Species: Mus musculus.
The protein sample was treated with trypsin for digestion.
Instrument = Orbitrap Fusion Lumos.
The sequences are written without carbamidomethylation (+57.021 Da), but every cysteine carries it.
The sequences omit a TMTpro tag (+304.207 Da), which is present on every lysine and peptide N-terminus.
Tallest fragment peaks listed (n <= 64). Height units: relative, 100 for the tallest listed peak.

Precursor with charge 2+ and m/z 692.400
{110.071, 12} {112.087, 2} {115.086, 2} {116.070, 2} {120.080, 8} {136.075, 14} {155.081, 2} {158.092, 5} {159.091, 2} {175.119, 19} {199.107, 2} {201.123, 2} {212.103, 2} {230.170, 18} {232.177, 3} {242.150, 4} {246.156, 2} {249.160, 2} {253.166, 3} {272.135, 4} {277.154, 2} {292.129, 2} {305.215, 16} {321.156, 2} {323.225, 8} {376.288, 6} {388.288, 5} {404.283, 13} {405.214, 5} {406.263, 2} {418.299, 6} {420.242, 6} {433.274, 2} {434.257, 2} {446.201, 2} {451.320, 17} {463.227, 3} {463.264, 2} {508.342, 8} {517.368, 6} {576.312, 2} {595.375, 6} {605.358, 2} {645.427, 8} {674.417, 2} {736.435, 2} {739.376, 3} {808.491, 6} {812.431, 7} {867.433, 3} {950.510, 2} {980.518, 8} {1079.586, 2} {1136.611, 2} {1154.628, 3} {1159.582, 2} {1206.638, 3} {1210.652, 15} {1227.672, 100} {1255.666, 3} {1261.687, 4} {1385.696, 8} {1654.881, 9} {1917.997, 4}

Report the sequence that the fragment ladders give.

The neutral mass calculated from the precursor m/z 692.400 and charge 2+ is 1382.785 Da.

y ions: C-terminus first, starting mass water plus a proton (19.018):
y1 175.119: +156.101 = R
y(n) 463.227: +288.108 = maybe C(+57.02) + Q; order not shown
y(n) 576.312: +113.085 = L/I
y(n) 739.376: +163.064 = Y
y(n) 867.433: +128.057 = Q
y(n) 980.518: +113.085 = L/I
Step from the last y ion to MH+: 403.27 = V with the terminal +304.21

Reading from the N-terminal end, the b series starts at a proton (1.007):
b1 404.283: +403.276 = V with the terminal +304.21
b2 517.368: +113.085 = L/I
b3 645.427: +128.059 = Q
b4 808.491: +163.064 = Y

Combined: VLQYL(288.108 Da)R. These steps give only the mass of each gap. Mass does not tell L from I, so L stands for either.

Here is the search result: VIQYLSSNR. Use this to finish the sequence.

288.108 Da is SSN, whose residues add up to 288.107.
Peptide mass: 1382.784 Da (calculated).

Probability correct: 99%
Peak identities: y1 +R (175.119), y4 +SSN (463.227), y5 +L (576.312), y6 +Y (739.376), y7 +Q (867.433), y8 +I (980.518), b1 +V (404.283), b2 +I (517.368), b3 +Q (645.427), b4 +Y (808.491), y1-NH3 (158.092), y2-NH3 (272.135), y4-NH3 (446.201), a1 (376.288), internal IQY (405.214), immonium R-NH3 (112.087), immonium Y (136.075), cleaved tag (305.215)